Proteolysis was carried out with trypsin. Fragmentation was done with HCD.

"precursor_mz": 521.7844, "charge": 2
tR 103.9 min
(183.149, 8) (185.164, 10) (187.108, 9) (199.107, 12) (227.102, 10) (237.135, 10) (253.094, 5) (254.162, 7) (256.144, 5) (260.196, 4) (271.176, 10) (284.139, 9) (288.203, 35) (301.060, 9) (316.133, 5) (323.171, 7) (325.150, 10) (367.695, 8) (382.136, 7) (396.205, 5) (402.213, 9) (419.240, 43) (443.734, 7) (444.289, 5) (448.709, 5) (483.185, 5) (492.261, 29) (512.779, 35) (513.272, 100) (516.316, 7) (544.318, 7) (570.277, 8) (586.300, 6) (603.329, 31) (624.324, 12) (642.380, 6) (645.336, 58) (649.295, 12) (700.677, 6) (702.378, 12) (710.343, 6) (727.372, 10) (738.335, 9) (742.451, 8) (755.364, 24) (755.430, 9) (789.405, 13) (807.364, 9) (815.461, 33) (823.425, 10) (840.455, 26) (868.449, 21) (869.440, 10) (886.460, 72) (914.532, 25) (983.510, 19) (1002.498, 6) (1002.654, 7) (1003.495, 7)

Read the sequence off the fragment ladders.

Since the precursor at m/z 521.7844 has charge 2+, its neutral mass is 1041.554 Da.

Start at 19.018 (water plus a proton) and follow the y series from the C-terminus:
y2 288.203: +269.185 = tentatively L/I + R, order unknown
y3 419.240: +131.037 = M
y5 603.329: +184.089 = tentatively P + S, order unknown
y6 789.405: +186.076 = W
y7 886.460: +97.055 = P
How far from the last y ion to MH+? 156.10 = R

The b-ion series, read from the N-terminus, with a start of 1.007 (one proton):
b2 254.162: +253.155 = tentatively P + R, order unknown
b ion 624.324: +370.162 = a gap that this step does not resolve
b ion 755.364: +131.040 = M
b ion 868.449: +113.085 = L/I
End of the b ladder to MH+ - H2O: 156.10 = R

Reading, N- to C-terminus: RPW(184.089 Da)MLR (unresolved stretches are given as masses). L is written for L/I.

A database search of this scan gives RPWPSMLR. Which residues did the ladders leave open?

PS weighs 184.085, for the gap of 184.089.
The peptide's calculated mass is 1041.554 Da.

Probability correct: 0.99
Fragment ions:
237.135 → b2-NH3
254.162 → b2
256.144 → int PW-CO
271.176 → y2-NH3
284.139 → int PW
288.203 → y2
316.133 → int PSM
402.213 → y3-NH3
419.240 → y3
443.734 → y7^2
512.779 → precursor-H2O^2
513.272 → precursor-NH3^2
586.300 → y5-NH3
603.329 → y5
624.324 → b5
727.372 → a6
738.335 → b6-NH3
755.364 → b6
789.405 → y6
840.455 → a7
868.449 → b7
869.440 → y7-NH3
886.460 → y7
Probably mixed in: KVLADLDLR, charge 2, m/z 521.82; its peaks: y4 516.316, y6 702.378, b7 755.430, y7 815.461, y8 914.532